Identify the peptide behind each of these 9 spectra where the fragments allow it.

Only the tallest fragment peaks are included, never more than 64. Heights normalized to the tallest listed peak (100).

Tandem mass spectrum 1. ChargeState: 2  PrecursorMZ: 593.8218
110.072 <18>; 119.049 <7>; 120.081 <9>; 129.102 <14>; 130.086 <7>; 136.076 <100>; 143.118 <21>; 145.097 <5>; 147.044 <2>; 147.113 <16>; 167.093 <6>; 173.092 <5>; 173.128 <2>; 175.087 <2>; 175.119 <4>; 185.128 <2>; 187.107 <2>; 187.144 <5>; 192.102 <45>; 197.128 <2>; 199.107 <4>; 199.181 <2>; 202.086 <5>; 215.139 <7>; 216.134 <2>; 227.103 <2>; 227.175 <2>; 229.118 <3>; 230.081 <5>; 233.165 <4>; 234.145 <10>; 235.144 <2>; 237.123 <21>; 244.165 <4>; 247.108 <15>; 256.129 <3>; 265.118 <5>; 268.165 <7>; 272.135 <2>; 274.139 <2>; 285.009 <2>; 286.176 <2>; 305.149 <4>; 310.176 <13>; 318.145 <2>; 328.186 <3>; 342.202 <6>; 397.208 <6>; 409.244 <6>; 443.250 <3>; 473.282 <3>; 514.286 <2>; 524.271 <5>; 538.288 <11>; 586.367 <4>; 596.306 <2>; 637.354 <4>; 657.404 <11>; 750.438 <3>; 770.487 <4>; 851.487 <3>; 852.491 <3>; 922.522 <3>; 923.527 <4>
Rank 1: YTATLLDVYK - 99%
Modified residues: none; Precursor error: +0.8 ppm; Stretches of unproven order: Y1-T2
Labelled peaks: 136.076 (immonium Y), 237.123 (a2), 147.113 (y1), 247.108 (b2-18), 129.102 (y1-18), 310.176 (y2), 130.086 (y1-17), 268.165 (int. ATL-18), 215.139 (int. TL), 409.244 (y3), 342.202 (int. LLD), 187.144 (int. TL-28), 265.118 (b2), 145.097 (int. TA-28), 173.092 (int. TA), 524.271 (y4), 637.354 (y5), 443.250 (int. TLLD), 328.186 (int. LDV), 256.129 (int. TAT-18), 750.438 (y6), 229.118 (int. LD), 922.522 (y8), 851.487 (y7), 274.139 (int. TAT), 318.145 (b3-18), 286.176 (int. ATL), 227.175 (int. LL), 199.181 (int. LL-28), 197.128 (int. TL-18)

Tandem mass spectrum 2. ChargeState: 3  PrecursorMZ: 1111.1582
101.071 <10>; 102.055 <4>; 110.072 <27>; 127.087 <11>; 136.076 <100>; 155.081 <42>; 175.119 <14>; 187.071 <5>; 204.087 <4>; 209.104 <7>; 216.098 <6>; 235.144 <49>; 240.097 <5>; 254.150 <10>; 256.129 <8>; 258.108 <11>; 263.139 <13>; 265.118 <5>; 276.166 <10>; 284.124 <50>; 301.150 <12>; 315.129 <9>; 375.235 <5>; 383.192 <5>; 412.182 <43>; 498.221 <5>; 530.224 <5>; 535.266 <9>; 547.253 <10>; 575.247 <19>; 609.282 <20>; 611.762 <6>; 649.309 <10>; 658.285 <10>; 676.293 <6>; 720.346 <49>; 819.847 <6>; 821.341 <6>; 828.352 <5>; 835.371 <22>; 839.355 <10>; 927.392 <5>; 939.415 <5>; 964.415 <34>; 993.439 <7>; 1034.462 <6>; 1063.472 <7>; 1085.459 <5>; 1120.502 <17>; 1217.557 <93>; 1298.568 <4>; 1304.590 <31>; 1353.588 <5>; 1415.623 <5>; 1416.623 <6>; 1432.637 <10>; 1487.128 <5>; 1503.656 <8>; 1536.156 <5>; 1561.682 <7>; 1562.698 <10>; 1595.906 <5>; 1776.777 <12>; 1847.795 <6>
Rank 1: VYPGEQYTYVM[+15.9949]HASQEQSPGVEDANC[+57.0215]VTR - 95%
Modified residues: oxidation on M11 and carbamidomethylation on C26; Precursor error: -0.9 ppm; Stretches of unproven order: V1-Y2, P3-A13, S14-Q15, G20-V21
Labelled peaks: 136.076 (immonium Y), 1217.557 (y11), 284.124 (int. PGE), 720.346 (y6), 235.144 (a2), 412.182 (int. PGEQ), 155.081 (int. PG), 964.415 (y8), 1304.590 (y12), 110.072 (immonium H), 835.371 (y7), 609.282 (y11(2+)), 575.247 (int. PGEQY), 1120.502 (y10), 175.119 (y1), 263.139 (b2), 1776.777 (y16), 258.108 (int. EQ), 127.087 (int. PG-28), 276.166 (y2), 649.309 (y5), 1562.698 (y14 isotope), 254.150 (int. PGV), 1432.637 (y13), 101.071 (immonium Q), 535.266 (y4), 315.129 (int. GEQ), 1561.682 (y14), 209.104 (int. HA), 676.293 (int. PGEQYT), 216.098 (int. SQ), 1416.623 (y13-17 isotope), 240.097 (int. EQ-18), 375.235 (y3), 265.118 (int. YT), 187.071 (int. GE), 1415.623 (y13-17), 383.192 (int. PGVE), 498.221 (int. PGVED), 102.055 (immonium E)

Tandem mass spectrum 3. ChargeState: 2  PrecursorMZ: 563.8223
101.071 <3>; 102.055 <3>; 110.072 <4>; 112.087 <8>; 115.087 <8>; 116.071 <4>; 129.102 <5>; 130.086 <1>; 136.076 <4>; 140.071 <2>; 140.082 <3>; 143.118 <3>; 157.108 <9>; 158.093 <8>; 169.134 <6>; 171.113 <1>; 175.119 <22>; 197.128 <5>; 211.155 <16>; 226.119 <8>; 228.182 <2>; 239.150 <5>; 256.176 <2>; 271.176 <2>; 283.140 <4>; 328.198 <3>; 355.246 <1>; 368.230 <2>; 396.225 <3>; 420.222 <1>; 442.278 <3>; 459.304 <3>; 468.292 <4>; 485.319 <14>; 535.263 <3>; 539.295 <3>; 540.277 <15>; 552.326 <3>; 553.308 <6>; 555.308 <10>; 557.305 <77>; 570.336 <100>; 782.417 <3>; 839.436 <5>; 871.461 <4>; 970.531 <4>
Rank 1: RVVSDPQGIR - 99%
Modified residues: none; Precursor error: +4.1 ppm; Stretches of unproven order: P6-Q7
Labelled peaks: 570.336 (y5), 557.305 (b5), 175.119 (y1), 540.277 (b5-17), 555.308 (p-17(2+)), 157.108 (y1-18), 158.093 (y1-17), 226.119 (int. PQ), 112.087 (immonium R-17), 553.308 (y5-17), 839.436 (b8), 239.150 (b2-17), 970.531 (y9), 283.140 (int. PQG), 871.461 (y8), 143.118 (int. GI-28), 442.278 (b4), 396.225 (int. PQGI), 101.071 (immonium Q), 539.295 (b5-18), 782.417 (b7), 328.198 (y3-17), 228.182 (a2), 271.176 (y2-17), 256.176 (b2), 420.222 (b8(2+)), 355.246 (b3), 171.113 (int. GI)

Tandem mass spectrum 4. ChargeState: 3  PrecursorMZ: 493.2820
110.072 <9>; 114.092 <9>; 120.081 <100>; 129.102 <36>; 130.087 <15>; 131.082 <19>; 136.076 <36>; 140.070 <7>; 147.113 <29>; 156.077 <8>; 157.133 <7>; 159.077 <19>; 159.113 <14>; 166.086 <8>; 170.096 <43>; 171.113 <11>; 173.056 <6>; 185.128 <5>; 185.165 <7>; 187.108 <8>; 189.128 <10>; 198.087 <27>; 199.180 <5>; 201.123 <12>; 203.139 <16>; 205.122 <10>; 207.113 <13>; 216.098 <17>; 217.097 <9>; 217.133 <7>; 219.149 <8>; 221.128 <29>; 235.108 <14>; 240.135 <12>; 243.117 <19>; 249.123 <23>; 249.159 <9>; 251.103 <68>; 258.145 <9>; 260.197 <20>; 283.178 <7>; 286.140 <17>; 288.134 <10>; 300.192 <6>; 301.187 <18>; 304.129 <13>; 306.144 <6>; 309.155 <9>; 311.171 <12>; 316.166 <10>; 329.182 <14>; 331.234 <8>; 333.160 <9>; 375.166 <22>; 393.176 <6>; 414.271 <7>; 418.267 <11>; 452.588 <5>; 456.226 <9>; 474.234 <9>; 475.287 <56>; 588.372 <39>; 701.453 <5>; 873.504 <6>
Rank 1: ASFSVLGDILGSAIK - 99%
Modified residues: none; Precursor error: +3.6 ppm; Stretches of unproven order: A1-S2, V5-L6, G7-D8
Labelled peaks: 120.081 (immonium F), 475.287 (y5), 588.372 (y6), 129.102 (y1-18), 147.113 (y1), 198.087 (int. GSA-18), 375.166 (b4-18), 260.197 (y2), 131.082 (a2), 159.077 (b2), 216.098 (int. GSA), 286.140 (int. LGD), 130.087 (y1-17), 329.182 (int. LGSA), 240.135 (int. LGS-18), 201.123 (y4-17(2+)), 418.267 (y4), 288.134 (b3-18), 258.145 (int. LGS), 474.234 (b5-18), 331.234 (y3), 300.192 (int. SVL), 306.144 (b3), 393.176 (b4), 873.504 (y9), 701.453 (y7)

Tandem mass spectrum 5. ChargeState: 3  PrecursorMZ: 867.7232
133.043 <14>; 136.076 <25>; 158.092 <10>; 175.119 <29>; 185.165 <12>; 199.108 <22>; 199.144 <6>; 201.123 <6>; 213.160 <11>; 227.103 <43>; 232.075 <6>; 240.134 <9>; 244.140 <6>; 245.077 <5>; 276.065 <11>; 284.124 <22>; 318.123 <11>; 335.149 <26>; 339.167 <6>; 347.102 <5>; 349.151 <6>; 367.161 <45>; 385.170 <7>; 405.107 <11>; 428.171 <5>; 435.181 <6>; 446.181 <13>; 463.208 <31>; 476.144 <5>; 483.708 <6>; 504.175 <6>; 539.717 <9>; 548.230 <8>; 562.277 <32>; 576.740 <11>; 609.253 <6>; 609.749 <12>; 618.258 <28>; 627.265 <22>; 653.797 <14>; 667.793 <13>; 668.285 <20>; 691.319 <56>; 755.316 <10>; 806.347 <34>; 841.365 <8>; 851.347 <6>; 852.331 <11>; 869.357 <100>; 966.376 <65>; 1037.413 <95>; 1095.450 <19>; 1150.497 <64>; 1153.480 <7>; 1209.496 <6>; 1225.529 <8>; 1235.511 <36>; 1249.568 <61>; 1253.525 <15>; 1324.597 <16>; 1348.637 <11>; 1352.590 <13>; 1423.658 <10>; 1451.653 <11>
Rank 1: SRC[+57.0215]TYSNPEGTVVLAC[+57.0215]DEVQC[+57.0215]R - 99%
Modified residues: carbamidomethylation on C3, carbamidomethylation on C16 and carbamidomethylation on C21; Precursor error: +2.3 ppm; Stretches of unproven order: S1-R2, C3-Y5
Labelled peaks: 869.357 (b7), 1037.413 (y8), 966.376 (y7), 1150.497 (y9), 1249.568 (y10), 691.319 (y5), 227.103 (int. PE), 1235.511 (b11-18), 806.347 (y6), 562.277 (y4), 463.208 (y3), 175.119 (y1), 618.258 (b11-18(2+)), 335.149 (y2), 136.076 (immonium Y), 627.265 (b11(2+)), 199.108 (int. PE-28), 284.124 (int. PEG), 668.285 (b5), 1095.450 (b9), 1324.597 (a12), 1253.525 (b11), 133.043 (immonium C(cam)), 667.793 (b12-18(2+)), 446.181 (y3-17), 1352.590 (b12), 185.165 (int. VL-28), 213.160 (int. VL), 852.331 (b7-17), 1451.653 (b13), 405.107 (int. C[+57.0215]DE), 1348.637 (y11), 318.123 (y2-17), 576.740 (b10(2+)), 276.065 (int. C[+57.0215]D), 755.316 (b6), 1423.658 (a13), 158.092 (y1-17), 539.717 (b9-17(2+)), 548.230 (b9(2+)), 841.365 (a7), 1225.529 (a11), 385.170 (int. PEGT), 232.075 (int. AC[+57.0215]), 435.181 (b7(2+)), 199.144 (int. VV), 851.347 (b7-18), 244.140 (b2), 483.708 (b8(2+)), 201.123 (int. TV), 504.175 (int. C[+57.0215]DEV), 476.144 (int. AC[+57.0215]DE), 245.077 (int. DE), 347.102 (int. AC[+57.0215]D)

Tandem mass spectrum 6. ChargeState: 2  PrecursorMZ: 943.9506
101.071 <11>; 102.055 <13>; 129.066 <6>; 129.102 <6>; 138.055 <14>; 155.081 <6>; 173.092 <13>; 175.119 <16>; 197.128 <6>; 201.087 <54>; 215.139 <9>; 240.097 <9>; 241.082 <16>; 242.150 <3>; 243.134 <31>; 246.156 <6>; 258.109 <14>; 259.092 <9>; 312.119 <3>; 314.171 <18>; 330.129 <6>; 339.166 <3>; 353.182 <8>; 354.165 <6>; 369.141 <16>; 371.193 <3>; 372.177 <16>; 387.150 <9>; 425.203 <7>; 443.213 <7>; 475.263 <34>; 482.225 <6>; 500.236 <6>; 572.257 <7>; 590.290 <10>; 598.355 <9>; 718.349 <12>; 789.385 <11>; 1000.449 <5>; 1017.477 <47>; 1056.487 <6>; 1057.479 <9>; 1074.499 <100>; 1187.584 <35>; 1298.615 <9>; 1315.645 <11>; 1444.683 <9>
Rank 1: AELEEQLGPMAQDTQAR - 99%
Modified residues: none; Precursor error: +1.4 ppm; Stretches of unproven order: A1-E2, P9-M10, T14-Q15
Labelled peaks: 1074.499 (y10), 201.087 (b2), 1017.477 (y9), 1187.584 (y11), 475.263 (y4), 243.134 (int. EL), 314.171 (b3), 175.119 (y1), 369.141 (int. EEQ-18), 372.177 (int. ELE), 241.082 (int. EE-18), 258.109 (int. EQ), 173.092 (a2), 102.055 (immonium E), 718.349 (y6), 1315.645 (y12), 789.385 (y7), 101.071 (immonium Q), 590.290 (y5), 1444.683 (y13), 259.092 (int. EE), 1298.615 (y12-17), 387.150 (int. EEQ), 240.097 (int. EQ-18), 215.139 (int. EL-28), 1057.479 (y10-17), 353.182 (int. EQL-18), 425.203 (b4-18), 443.213 (b4), 572.257 (b5), 354.165 (int. ELE-18), 155.081 (int. GP), 500.236 (y9-18(2+)), 246.156 (y2), 1056.487 (y10-18), 1000.449 (y9-17), 371.193 (int. EQL), 242.150 (int. QL)

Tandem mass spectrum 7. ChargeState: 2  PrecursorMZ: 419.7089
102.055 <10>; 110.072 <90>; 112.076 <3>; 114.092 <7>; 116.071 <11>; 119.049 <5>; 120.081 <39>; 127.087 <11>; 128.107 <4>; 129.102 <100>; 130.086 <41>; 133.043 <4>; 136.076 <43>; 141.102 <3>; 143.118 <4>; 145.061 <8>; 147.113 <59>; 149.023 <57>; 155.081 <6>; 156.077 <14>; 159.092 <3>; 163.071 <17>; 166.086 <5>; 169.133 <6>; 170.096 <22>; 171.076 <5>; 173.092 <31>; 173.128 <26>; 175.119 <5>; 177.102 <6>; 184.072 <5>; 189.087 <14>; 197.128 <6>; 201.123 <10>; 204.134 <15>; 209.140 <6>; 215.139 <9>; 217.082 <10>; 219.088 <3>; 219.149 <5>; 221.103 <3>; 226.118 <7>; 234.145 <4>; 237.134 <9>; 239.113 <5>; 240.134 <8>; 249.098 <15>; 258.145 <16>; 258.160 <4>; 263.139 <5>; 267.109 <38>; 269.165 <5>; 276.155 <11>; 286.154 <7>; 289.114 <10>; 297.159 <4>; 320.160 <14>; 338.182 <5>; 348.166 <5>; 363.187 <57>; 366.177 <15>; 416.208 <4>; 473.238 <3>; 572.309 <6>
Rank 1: unknown

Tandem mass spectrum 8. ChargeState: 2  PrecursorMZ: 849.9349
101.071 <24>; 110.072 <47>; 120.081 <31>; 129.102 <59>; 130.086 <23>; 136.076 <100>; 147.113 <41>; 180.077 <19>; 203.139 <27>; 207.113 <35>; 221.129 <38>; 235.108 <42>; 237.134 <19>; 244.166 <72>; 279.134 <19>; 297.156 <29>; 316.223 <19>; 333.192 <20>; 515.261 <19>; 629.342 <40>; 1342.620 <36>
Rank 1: no peptide assigned

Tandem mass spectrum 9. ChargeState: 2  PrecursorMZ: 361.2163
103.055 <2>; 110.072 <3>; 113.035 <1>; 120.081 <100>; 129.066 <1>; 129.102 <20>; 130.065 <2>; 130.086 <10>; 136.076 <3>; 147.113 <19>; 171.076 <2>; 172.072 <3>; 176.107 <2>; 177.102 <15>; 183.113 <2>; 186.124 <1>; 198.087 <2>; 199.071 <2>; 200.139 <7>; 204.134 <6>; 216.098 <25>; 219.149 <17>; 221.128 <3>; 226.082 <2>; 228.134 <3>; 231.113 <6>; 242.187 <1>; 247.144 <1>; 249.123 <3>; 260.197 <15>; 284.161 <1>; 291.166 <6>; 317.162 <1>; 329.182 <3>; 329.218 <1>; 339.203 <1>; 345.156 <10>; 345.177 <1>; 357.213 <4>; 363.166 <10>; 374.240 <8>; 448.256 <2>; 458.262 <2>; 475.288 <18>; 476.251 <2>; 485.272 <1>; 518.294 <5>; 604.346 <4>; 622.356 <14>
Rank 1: unassigned

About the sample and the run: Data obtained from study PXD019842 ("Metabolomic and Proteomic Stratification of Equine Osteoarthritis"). The sample is from Equus caballus. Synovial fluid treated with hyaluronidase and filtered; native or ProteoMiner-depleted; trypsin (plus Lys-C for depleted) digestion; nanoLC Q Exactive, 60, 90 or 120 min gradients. Enzyme: trypsin. Measured on Q Exactive.